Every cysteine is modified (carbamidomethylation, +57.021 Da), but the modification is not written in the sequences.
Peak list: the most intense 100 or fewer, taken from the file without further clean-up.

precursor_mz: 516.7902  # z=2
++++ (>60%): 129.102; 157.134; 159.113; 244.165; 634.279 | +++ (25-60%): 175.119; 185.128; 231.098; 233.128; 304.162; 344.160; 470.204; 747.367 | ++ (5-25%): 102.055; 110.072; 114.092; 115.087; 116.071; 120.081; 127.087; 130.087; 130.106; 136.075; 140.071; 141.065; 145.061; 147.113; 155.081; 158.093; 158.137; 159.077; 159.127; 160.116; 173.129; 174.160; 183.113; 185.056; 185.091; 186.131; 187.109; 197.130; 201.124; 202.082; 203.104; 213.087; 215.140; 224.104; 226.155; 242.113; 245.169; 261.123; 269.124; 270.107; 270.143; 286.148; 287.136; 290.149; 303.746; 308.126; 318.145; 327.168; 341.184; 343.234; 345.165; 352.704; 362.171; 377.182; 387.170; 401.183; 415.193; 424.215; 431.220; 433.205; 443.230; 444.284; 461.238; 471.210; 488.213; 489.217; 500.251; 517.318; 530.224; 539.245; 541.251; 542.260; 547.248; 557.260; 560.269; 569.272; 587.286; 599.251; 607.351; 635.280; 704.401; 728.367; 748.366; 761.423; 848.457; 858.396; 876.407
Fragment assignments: 147.113 -> y1 +K, 244.165 -> y2 +P, 343.234 -> y3 +V, 444.284 -> y4 +T, 607.351 -> y5 +Y, 704.401 -> y6 +P, 352.704 -> y6++, 761.423 -> y7 +G, 848.457 -> y8 +S, 185.128 -> b2 +LA, 129.102 -> y1-H2O, 130.087 -> y1-NH3, 226.155 -> y2-H2O, 157.134 -> a2, 224.104 -> int(SGP-H2O), 242.113 -> int(SGP), 318.145 -> int(GPY), 344.160 -> int(PYT-H2O), 362.171 -> int(PYT), 461.238 -> int(PYTV), 136.075 -> Imm-Y, 130.106 -> y1-H2O isotope, 158.137 -> a2 isotope, 186.131 -> b2 isotope, 245.169 -> y2 isotope, 345.165 -> int(PYT-H2O) isotope
Sequence: LASGPYTVPK, probability 99%
Formula: C48H77N11O14; Theoretical neutral mass: 1031.5651 Da; Precursor error: +0.7 ppm; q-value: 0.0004; Protein match: Cytochrome P450 4g1 (Cyp4g1, Q9V3S0); Location: 436-445; Measured neutral mass: 1031.566 Da; Residues the ladder does not order: L1-A2

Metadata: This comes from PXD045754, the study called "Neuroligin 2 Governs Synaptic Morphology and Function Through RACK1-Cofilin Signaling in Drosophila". The sample was obtained from Drosophila melanogaster. The sample: extract: affinity pull-down. Proteolysis was carried out with trypsin. Note that the data were acquired on Q Exactive with HCD fragmentation.